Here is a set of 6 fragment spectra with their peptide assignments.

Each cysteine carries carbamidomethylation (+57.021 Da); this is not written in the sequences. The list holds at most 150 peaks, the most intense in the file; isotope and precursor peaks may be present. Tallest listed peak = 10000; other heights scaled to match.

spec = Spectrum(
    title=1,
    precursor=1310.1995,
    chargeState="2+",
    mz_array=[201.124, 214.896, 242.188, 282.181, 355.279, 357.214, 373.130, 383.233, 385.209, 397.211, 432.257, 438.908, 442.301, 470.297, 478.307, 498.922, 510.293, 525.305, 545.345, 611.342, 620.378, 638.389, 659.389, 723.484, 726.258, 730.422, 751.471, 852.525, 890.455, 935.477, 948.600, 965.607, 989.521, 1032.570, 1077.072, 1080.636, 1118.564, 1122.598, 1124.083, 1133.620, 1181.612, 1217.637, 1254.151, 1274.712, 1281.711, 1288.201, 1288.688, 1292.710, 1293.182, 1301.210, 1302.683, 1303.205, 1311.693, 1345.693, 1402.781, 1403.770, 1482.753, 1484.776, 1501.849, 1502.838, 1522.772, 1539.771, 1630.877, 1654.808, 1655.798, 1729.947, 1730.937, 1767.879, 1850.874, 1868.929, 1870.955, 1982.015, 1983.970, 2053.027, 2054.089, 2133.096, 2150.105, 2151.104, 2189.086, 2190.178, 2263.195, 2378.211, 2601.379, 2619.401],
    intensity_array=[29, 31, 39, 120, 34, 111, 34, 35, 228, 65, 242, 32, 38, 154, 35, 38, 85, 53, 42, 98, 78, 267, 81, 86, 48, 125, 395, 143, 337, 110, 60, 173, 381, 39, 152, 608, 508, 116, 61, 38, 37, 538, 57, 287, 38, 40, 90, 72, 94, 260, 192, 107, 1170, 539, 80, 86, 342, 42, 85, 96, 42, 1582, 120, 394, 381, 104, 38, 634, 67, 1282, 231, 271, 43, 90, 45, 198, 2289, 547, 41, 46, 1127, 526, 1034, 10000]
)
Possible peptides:
1) LKDLPAITLDGHQVEVCANIGTVR: very strong
Precursor error: -0.2 ppm | Precursor neutral mass: 2618.384 Da
Peak annotations: 432.257 is y4; 545.345 is y5; 659.389 is y6; 730.422 is y7; 890.455 is y8; 989.521 is y9; 1118.564 is y10; 1217.637 is y11; 1345.693 is y12; 1482.753 is y13; 1539.771 is y14; 1654.808 is y15; 1767.879 is y16; 1868.929 is y17; 1982.015 is y18; 2150.105 is y20; 2263.195 is y21; 2378.211 is y22; 242.188 is b2; 357.214 is b3; 470.297 is b4; 638.389 is b6; 751.471 is b7; 852.525 is b8; 965.607 is b9; 1080.636 is b10; 1274.712 is b12; 1402.781 is b13; 1501.849 is b14; 1630.877 is b15; 1729.947 is b16; 2133.096 is y20-NH3; 620.378 is b6-H2O; 442.301 is a4; 1301.210 is p-H2O++; 2619.401 is p; 201.124 is int TV; 282.181 is int LPA; 383.233 is int PAIT; 397.211 is int DLPA; 611.342 is int PAITLD; 1655.798 is y15 M+1; 1730.937 is b16 M+1; 2151.104 is y20 M+1

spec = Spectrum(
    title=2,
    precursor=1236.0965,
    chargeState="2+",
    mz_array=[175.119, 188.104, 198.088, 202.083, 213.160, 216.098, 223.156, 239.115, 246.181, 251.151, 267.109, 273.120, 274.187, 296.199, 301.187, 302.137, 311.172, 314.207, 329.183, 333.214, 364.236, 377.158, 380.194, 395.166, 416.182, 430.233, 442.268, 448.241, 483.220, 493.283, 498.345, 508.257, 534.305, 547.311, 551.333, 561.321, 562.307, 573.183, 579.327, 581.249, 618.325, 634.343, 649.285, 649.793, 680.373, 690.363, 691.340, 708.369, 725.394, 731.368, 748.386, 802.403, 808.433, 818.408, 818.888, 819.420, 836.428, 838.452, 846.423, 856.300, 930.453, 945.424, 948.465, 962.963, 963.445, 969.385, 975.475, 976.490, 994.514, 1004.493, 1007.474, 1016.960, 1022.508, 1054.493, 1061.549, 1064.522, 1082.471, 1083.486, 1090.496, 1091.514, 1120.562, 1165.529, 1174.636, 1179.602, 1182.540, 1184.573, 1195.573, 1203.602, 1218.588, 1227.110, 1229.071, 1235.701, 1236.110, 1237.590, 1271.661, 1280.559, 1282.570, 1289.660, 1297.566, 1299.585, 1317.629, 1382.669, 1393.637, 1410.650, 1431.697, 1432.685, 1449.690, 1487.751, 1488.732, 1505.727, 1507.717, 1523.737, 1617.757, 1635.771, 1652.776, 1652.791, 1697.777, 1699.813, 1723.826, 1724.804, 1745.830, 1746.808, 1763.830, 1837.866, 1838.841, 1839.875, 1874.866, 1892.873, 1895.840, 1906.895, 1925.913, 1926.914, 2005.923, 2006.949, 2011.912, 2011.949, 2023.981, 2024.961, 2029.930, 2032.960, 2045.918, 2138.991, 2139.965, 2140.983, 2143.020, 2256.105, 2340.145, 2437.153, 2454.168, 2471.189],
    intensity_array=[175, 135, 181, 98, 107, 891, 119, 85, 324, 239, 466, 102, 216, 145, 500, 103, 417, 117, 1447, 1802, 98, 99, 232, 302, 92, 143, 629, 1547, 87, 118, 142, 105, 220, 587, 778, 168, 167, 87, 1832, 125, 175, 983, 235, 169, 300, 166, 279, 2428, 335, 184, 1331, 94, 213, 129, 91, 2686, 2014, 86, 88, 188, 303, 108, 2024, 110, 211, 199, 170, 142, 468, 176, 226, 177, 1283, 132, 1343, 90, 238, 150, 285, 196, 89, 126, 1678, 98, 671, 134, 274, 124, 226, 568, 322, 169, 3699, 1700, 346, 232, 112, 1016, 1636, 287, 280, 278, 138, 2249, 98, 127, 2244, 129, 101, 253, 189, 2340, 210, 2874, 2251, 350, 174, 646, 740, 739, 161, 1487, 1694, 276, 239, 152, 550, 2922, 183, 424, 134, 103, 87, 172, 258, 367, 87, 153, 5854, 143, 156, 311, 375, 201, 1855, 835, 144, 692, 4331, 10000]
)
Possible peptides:
1) NTLLHEQWCDLLEANSVDSVK: very strong
Precursor error: -0.6 ppm | Precursor neutral mass: 2470.178 Da
Peak annotations: 246.181 is y2; 333.214 is y3; 448.241 is y4; 547.311 is y5; 634.343 is y6; 748.386 is y7; 819.420 is y8; 948.465 is y9; 1061.549 is y10; 1174.636 is y11; 1289.660 is y12; 1449.690 is y13; 1635.771 is y14; 1763.830 is y15; 1892.873 is y16; 2029.930 is y17; 2143.020 is y18; 2256.105 is y19; 216.098 is b2; 329.183 is b3; 442.268 is b4; 579.327 is b5; 708.369 is b6; 836.428 is b7; 1022.508 is b8; 1182.540 is b9; 1297.566 is b10; 649.285 is b10++; 1410.650 is b11; 1523.737 is b12; 1652.776 is b13; 1723.826 is b14; 1837.866 is b15; 2138.991 is b18; 430.233 is y4-H2O; 802.403 is y8-NH3; 930.453 is y9-H2O; 1271.661 is y12-H2O; 1617.757 is y14-H2O; 1745.830 is y15-H2O; 1746.808 is y15-NH3; 1874.866 is y16-H2O; 2011.912 is y17-H2O; 198.088 is b2-H2O; 311.172 is b3-H2O; 561.321 is b5-H2O; 690.363 is b6-H2O; 691.340 is b6-NH3; 1004.493 is b8-H2O; 1505.727 is b12-H2O; 1906.895 is b16-H2O; 2006.949 is b17-NH3; 188.104 is a2; 301.187 is a3; 551.333 is a5; 680.373 is a6; 808.433 is a7; 994.514 is a8; 2471.189 is p; 202.083 is int NS; 223.156 is int LH-CO; 239.115 is int HE-CO; 251.151 is int LH; 267.109 is int HE; 273.120 is int ANS; 302.137 is int SVD; 364.236 is int LLH; 377.158 is int HEQ-H2O; 380.194 is int LHE; 395.166 is int HEQ; 508.257 is int LHEQ; 581.249 is int HEQW; 649.793 is b10++ M+1

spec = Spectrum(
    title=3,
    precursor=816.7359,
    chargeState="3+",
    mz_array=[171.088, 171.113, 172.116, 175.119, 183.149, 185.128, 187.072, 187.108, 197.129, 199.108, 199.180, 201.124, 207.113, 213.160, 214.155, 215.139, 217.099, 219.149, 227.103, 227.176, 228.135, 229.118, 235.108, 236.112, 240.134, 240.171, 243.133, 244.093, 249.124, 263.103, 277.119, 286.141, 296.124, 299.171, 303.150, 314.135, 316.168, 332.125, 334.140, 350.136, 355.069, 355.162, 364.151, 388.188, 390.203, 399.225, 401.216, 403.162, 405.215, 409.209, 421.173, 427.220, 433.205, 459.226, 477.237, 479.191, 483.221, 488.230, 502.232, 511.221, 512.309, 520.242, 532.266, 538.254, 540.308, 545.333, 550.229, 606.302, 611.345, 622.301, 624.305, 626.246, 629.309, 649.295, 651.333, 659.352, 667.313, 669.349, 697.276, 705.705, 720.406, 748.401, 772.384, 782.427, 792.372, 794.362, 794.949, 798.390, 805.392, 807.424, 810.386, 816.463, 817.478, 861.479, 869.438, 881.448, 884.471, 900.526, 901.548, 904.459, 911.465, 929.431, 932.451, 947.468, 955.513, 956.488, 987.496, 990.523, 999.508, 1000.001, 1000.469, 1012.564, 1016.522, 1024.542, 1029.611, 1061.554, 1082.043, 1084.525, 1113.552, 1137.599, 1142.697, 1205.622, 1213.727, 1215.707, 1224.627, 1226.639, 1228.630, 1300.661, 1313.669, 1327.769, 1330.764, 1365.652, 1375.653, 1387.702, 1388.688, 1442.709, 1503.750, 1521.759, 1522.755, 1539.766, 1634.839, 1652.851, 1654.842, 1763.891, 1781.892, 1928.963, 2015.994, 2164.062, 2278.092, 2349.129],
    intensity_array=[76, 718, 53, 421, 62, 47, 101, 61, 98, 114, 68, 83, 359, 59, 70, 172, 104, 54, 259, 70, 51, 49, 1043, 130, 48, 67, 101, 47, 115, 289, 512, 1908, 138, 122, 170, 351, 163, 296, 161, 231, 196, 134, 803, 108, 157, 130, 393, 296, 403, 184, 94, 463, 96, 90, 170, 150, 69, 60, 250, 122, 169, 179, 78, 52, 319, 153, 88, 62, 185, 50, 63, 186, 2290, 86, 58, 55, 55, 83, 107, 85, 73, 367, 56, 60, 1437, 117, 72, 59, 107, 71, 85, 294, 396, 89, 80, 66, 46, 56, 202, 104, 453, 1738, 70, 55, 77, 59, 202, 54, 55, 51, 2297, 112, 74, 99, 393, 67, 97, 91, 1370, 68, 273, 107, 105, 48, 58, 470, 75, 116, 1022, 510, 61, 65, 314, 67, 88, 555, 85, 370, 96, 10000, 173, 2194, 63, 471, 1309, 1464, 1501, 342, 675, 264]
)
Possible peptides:
1) VADFSFELPESLIAHYPMPER: very strong
Precursor error: +1.1 ppm | Precursor neutral mass: 2447.186 Da
Peak annotations: 175.119 is y1; 401.216 is y3; 629.309 is y5; 792.372 is y6; 929.431 is y7; 1000.469 is y8; 1113.552 is y9; 1226.639 is y10; 1313.669 is y11; 1442.709 is y12; 1539.766 is y13; 1652.851 is y14; 1781.892 is y15; 1928.963 is y16; 2015.994 is y17; 1082.043 is y18++; 2278.092 is y19; 2349.129 is y20; 171.113 is b2; 286.141 is b3; 433.205 is b4; 520.242 is b5; 667.313 is b6; 1521.759 is y13-H2O; 1634.839 is y14-H2O; 1763.891 is y15-H2O; 502.232 is b5-H2O; 649.295 is b6-H2O; 405.215 is a4; 185.128 is int IA; 187.072 is int AD; 199.108 is int PE-CO; 199.180 is int LI-CO; 201.124 is int SL; 207.113 is int FS-CO; 215.139 is int EL-CO; 217.099 is int FS-H2O; 227.103 is int PE; 227.176 is int LI; 235.108 is int FS; 243.133 is int EL; 249.124 is int FE-CO; 263.103 is int DF; 277.119 is int FE; 296.124 is int PES-H2O; 314.135 is int PES; 332.125 is int DFS-H2O; 334.140 is int ADF; 350.136 is int DFS; 364.151 is int SFE; 390.203 is int FEL; 421.173 is int ADFS; 427.220 is int LPES; 477.237 is int SFEL; 511.221 is int FSFE; 540.308 is int PESLI; 611.345 is int PESLIA; 172.116 is b2 M+1; 236.112 is int FS M+1; 1522.755 is y13-H2O M+1

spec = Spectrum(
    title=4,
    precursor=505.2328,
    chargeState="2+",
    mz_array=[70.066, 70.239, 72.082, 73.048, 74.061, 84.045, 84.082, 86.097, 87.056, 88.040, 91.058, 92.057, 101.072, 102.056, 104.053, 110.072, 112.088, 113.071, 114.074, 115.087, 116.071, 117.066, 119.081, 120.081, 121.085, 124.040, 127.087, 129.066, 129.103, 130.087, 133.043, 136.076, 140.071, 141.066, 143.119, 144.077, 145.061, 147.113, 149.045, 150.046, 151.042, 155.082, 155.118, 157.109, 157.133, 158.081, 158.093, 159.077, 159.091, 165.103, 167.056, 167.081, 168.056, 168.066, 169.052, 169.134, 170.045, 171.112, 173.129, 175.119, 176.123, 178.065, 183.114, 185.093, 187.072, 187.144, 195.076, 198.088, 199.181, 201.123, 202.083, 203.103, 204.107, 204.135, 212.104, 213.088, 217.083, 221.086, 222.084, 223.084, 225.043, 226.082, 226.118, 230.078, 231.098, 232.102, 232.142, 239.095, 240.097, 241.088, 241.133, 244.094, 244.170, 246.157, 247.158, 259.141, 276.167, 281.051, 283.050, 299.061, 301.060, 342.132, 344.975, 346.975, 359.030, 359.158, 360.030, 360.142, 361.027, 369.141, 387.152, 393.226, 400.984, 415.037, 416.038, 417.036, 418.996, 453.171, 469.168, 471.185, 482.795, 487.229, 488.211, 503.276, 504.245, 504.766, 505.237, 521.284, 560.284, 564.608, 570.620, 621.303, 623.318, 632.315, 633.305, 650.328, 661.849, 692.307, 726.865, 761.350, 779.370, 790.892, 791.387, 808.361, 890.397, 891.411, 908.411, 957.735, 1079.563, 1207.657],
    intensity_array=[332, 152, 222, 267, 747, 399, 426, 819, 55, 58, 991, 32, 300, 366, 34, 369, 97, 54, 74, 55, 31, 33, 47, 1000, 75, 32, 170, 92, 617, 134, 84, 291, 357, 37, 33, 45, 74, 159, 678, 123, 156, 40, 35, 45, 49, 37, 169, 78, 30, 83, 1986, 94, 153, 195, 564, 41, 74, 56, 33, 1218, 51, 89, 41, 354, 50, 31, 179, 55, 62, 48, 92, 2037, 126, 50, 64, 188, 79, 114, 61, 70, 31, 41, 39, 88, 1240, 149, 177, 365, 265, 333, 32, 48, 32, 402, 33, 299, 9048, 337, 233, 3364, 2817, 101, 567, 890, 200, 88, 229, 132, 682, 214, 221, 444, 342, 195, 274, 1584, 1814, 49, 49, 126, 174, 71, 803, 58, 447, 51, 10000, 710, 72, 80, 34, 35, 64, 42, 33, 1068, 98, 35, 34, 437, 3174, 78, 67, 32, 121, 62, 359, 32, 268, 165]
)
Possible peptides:
1) TEEEQFAR: very strong
Precursor error: -0.2 ppm | Precursor neutral mass: 1008.451 Da
Peak annotations: 175.119 is y1; 246.157 is y2; 393.226 is y3; 521.284 is y4; 650.328 is y5; 779.370 is y6; 908.411 is y7; 231.098 is b2; 360.142 is b3; 157.109 is y1-H2O; 158.093 is y1-NH3; 503.276 is y4-H2O; 632.315 is y5-H2O; 633.305 is y5-NH3; 890.397 is y7-H2O; 213.088 is b2-H2O; 342.132 is b3-H2O; 74.061 is a1; 203.103 is a2; 505.237 is p++; 369.141 is int EEQ-H2O; 387.152 is int EEQ; 84.045 is imm E-H2O; 101.072 is imm Q; 102.056 is imm E; 112.088 is imm R-NH3; 120.081 is imm F; 121.085 is imm F M+1; 176.123 is y1 M+1; 204.107 is a2 M+1; 232.102 is b2 M+1; 247.158 is y2 M+1

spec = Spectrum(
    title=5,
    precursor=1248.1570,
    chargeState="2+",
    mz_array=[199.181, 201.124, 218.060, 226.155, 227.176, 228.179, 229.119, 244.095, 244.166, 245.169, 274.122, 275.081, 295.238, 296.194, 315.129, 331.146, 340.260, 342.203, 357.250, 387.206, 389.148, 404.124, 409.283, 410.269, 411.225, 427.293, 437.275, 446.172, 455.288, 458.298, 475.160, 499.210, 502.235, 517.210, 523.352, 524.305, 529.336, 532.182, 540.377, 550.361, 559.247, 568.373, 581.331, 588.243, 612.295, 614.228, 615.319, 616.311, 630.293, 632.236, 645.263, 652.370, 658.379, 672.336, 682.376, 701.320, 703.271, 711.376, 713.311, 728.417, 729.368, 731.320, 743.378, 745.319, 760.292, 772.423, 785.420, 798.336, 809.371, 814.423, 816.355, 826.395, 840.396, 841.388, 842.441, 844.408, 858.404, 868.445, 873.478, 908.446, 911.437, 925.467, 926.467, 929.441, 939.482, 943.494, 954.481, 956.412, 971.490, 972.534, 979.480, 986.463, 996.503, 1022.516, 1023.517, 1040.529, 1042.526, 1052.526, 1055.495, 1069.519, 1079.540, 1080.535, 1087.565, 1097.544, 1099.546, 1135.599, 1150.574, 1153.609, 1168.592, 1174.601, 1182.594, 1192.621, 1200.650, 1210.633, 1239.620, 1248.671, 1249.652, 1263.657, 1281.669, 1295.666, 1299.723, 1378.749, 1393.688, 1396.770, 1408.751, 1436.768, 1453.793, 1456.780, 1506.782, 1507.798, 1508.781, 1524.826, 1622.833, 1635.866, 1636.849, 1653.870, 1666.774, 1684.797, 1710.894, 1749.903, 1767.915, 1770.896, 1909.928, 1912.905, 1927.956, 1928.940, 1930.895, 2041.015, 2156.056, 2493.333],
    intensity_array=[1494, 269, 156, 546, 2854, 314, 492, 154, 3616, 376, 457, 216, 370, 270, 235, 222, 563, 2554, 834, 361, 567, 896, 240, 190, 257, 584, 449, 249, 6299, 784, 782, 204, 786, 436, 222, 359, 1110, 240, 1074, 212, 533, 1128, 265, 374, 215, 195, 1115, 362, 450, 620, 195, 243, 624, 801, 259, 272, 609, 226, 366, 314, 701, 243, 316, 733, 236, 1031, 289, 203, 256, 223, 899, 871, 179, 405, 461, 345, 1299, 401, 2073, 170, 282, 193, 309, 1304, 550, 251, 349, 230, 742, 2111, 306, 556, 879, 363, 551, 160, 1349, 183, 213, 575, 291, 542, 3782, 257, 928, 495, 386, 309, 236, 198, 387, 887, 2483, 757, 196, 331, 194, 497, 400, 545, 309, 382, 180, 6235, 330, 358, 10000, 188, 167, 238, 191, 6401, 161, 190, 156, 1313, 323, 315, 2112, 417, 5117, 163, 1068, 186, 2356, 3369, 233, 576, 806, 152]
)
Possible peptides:
1) LLIDICGGEAGPVIDVTNEATLPK: very strong
Precursor error: +0.2 ppm | Precursor neutral mass: 2494.299 Da
Peak annotations: 244.166 is y2; 357.250 is y3; 458.298 is y4; 529.336 is y5; 658.379 is y6; 772.423 is y7; 972.534 is y9; 1087.565 is y10; 1200.650 is y11; 1299.723 is y12; 1396.770 is y13; 1453.793 is y14; 1524.826 is y15; 1653.870 is y16; 1710.894 is y17; 1767.915 is y18; 1927.956 is y19; 2041.015 is y20; 2156.056 is y21; 227.176 is b2; 340.260 is b3; 455.288 is b4; 568.373 is b5; 785.420 is b7; 842.441 is b8; 971.490 is b9; 1042.526 is b10; 1099.546 is b11; 1295.666 is b13; 1408.751 is b14; 226.155 is y2-H2O; 1378.749 is y13-H2O; 1436.768 is y14-NH3; 1507.798 is y15-NH3; 1635.866 is y16-H2O; 1636.849 is y16-NH3; 1749.903 is y18-H2O; 1909.928 is y19-H2O; 1069.519 is y21-H2O++; 437.275 is b4-H2O; 550.361 is b5-H2O; 199.181 is a2; 427.293 is a4; 540.377 is a5; 943.494 is a9; 201.124 is int VT; 218.060 is int CG; 229.119 is int ID; 244.095 is int NE; 274.122 is int IC; 275.081 is int CGG; 315.129 is int NEA; 331.146 is int ICG; 342.203 is int LID; 389.148 is int DIC; 404.124 is int CGGE; 446.172 is int DICG; 502.235 is int IDIC; 524.305 is int PVIDV; 228.179 is b2 M+1; 245.169 is y2 M+1

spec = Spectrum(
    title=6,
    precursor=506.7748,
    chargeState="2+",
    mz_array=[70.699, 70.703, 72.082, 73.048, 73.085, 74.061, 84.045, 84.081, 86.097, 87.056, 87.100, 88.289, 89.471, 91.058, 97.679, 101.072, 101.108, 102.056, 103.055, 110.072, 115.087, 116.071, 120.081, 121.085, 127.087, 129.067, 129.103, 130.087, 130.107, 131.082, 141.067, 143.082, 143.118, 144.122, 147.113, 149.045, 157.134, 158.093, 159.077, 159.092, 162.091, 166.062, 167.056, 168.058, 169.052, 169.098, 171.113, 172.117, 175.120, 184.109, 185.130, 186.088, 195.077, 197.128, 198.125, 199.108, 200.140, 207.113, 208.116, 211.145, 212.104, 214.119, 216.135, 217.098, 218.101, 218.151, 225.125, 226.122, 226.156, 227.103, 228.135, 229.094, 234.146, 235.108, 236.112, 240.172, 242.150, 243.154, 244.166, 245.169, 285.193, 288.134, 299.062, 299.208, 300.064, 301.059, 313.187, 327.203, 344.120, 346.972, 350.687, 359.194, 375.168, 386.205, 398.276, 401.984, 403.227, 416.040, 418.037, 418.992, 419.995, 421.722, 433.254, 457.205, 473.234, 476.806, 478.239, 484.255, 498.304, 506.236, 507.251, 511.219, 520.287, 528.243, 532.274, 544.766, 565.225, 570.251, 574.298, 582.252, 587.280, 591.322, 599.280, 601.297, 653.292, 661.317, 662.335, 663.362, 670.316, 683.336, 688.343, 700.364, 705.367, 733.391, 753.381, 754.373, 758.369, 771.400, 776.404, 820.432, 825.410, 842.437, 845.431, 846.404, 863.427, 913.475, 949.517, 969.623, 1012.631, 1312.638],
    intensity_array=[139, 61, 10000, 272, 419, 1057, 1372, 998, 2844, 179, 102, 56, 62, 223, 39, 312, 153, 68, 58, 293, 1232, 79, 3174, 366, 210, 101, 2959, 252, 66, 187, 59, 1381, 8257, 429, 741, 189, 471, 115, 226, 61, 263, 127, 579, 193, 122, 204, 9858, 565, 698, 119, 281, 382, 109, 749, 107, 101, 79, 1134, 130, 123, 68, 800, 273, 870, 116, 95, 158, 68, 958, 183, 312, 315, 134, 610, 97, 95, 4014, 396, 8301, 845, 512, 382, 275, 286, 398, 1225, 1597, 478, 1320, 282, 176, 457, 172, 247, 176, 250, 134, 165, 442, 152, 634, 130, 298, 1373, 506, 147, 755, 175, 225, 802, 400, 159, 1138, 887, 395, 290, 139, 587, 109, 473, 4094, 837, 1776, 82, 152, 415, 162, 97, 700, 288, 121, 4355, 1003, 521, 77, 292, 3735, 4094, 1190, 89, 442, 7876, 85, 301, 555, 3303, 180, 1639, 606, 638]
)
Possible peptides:
1) VAAAINNDPK: very strong
Precursor error: +0.1 ppm | Precursor neutral mass: 1011.535 Da
Peak annotations: 147.113 is y1; 244.166 is y2; 359.194 is y3; 473.234 is y4; 587.280 is y5; 700.364 is y6; 350.687 is y6++; 771.400 is y7; 386.205 is y7++; 842.437 is y8; 421.722 is y8++; 913.475 is y9; 171.113 is b2; 242.150 is b3; 313.187 is b4; 129.103 is y1-H2O; 130.087 is y1-NH3; 226.156 is y2-H2O; 570.251 is y5-NH3; 683.336 is y6-NH3; 754.373 is y7-NH3; 825.410 is y8-NH3; 143.118 is a2; 285.193 is a4; 115.087 is int AA-CO; 143.082 is int AA; 157.134 is int AI-CO; 185.130 is int AI; 200.140 is int IN-CO; 214.119 is int AAA; 228.135 is int IN; 229.094 is int NN; 327.203 is int AAAI; 344.120 is int NND; 457.205 is int INND; 72.082 is imm V; 84.081 is imm K-NH3; 86.097 is imm L/I; 87.056 is imm N; 101.108 is imm K; 73.085 is imm V M+1; 87.100 is imm L/I M+1; 130.107 is y1-H2O M+1; 144.122 is a2 M+1; 172.117 is b2 M+1; 243.154 is b3 M+1; 245.169 is y2 M+1

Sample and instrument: The sample was sourced from Enterobacter cloacae. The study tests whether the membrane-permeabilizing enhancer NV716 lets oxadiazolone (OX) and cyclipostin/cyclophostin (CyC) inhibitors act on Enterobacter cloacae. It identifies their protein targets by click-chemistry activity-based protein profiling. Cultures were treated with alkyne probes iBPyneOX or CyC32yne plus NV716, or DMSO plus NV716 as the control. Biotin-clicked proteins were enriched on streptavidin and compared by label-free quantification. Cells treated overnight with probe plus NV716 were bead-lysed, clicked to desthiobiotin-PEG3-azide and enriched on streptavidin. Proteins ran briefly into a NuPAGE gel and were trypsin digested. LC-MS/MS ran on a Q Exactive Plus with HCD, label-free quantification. Peptides were produced with trypsin as the protease. Acquired on Q Exactive Plus. Fragments with a clear isotope pattern were recalculated as singly charged ions.